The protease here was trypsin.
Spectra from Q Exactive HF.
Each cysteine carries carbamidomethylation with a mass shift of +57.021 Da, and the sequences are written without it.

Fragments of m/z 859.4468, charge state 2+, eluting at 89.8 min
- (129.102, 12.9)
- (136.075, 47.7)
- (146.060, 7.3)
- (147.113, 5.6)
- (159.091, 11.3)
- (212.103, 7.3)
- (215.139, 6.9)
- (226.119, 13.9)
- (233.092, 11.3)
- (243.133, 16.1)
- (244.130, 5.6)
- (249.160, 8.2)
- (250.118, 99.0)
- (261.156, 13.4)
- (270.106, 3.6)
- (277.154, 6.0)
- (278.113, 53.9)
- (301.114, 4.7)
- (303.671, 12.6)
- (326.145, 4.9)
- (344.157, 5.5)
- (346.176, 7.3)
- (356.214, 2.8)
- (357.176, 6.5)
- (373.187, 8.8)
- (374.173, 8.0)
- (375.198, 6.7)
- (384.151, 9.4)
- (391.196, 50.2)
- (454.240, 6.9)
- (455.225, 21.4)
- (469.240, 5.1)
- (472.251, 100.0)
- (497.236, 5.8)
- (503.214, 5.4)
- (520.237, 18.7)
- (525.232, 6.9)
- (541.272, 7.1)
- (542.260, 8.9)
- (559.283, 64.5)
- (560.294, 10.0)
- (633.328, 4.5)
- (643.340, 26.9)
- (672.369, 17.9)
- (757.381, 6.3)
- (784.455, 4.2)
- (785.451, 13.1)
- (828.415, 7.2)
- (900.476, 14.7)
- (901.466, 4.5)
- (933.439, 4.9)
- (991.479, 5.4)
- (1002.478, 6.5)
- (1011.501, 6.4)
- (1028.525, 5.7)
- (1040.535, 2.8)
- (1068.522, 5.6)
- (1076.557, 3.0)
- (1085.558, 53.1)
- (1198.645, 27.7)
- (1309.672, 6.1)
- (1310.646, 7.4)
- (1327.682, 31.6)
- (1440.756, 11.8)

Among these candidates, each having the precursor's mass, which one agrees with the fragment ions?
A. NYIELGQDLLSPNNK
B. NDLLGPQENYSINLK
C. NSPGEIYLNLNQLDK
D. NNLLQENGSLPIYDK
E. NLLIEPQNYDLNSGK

It's A: NYIELGQDLLSPNNK. b and y ions matched in the spectrum: 17 for A, 1 for B, 1 for C, 1 for D and 3 for E.

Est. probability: 90%
Fragment annotation: y1 147.113 | y2 261.156 | y3 375.198 | y4 472.251 | y5 559.283 | y6 672.369 | y7 785.451 | y8 900.476 | y10 1085.558 | y11 1198.645 | y12 1327.682 | y13 1440.756 | b2 278.113 | b3 391.196 | b4 520.237 | b5 633.328 | b8 933.439 | y1-H2O 129.102 | y2-NH3 244.130 | y4-H2O 454.240 | y4-NH3 455.225 | y5-H2O 541.272 | y5-NH3 542.260 | y9-NH3 1011.501 | y10-NH3 1068.522 | y12-H2O 1309.672 | y12-NH3 1310.646 | b3-H2O 373.187 | b3-NH3 374.173 | b4-NH3 503.214 | a2 250.118 | internal PN 212.103 | internal IE-CO 215.139 | internal IE 243.133 | internal YI-CO 249.160 | internal YI 277.154 | internal GQD 301.114 | internal PNN 326.145 | internal QDL 357.176 | Y immonium 136.075
Likely interfering peptide: AGISVDKLYELNPEHMTHGYWYANPGDNIK [z=4] - y6 643.340 | y7 757.381 | b8 784.455 | y8 828.415 | y9 991.479 | b10 1076.557